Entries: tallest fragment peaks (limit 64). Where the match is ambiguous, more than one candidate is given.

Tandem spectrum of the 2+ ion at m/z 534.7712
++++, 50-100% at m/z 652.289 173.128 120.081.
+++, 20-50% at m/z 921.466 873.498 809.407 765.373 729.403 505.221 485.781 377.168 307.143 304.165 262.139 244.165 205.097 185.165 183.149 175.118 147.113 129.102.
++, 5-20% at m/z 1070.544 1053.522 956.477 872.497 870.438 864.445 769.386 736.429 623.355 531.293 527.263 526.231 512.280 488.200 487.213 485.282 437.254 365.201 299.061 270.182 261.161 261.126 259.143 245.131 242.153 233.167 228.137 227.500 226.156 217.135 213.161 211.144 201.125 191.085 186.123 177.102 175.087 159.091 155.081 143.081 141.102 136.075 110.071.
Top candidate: FGVLFQDDK
Assignment confidence: 0.99
Could also be: -
Modifications: none
Theoretical neutral mass: 1067.5288 Da
Mass error: -0.9 ppm
Cleavages seen: 8 of 8
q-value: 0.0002
Annotated peaks: 120.081 immonium F, 129.102 y1-H2O, 147.113 y1, 177.102 a2, 205.097 b2, 262.139 y2, 270.182 GVL internal, 304.165 b3, 377.168 y3, 487.213 y4-H2O, 488.200 y4-NH3, 505.221 y4, 652.289 y5, 765.373 y6, 864.445 y7, 921.466 y8

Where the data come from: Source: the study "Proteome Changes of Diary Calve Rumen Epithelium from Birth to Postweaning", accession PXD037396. Sampled organism(s): Bos taurus. Sample details: strain: Holstein; material: rumen epithelium. Proteolysis was carried out with trypsin. Run on Q Exactive HF, fragmented with HCD.